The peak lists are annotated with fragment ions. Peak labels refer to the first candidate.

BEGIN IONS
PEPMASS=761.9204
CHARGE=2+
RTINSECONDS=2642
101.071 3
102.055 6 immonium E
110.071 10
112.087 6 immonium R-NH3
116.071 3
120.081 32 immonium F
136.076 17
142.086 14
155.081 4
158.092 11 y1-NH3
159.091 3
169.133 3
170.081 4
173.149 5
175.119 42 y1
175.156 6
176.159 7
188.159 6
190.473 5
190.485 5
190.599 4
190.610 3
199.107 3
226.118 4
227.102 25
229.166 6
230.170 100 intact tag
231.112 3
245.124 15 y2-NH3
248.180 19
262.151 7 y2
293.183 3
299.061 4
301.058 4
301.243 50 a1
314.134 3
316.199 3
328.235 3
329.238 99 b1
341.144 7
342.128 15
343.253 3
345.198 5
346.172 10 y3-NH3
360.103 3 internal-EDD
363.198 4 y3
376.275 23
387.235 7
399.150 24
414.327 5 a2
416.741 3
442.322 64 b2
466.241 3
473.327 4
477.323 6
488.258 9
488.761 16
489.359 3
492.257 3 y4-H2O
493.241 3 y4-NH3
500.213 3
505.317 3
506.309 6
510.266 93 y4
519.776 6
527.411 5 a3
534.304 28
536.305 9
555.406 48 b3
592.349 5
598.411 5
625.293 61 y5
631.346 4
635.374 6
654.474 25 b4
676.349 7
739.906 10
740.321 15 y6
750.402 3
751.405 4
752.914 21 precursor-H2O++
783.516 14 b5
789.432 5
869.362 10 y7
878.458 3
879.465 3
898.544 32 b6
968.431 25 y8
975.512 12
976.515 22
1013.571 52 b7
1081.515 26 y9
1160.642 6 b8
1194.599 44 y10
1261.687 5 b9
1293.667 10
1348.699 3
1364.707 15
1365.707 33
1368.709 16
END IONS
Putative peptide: (tmt)-VLIVEDDFTSR (99%)
Chemical formula: C65[13C]4H112N15[15N]O22
Calculated monoisotopic mass: 1521.8242 Da
Precursor mass error: +1.4 ppm
Species: Oceanidesulfovibrio marinus
Observed mass: 1521.826 Da

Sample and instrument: Taxon: Oceanidesulfovibrio marinus. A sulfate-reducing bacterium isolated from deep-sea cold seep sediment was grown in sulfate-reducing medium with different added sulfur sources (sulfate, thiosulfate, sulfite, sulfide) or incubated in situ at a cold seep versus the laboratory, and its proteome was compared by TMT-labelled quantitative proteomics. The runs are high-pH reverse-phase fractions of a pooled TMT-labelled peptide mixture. Sample details: run type: fraction series; strain: CS1; material: cells. Digestion: trypsin. Mass spectrometer Q Exactive Plus, fragmentation HCD.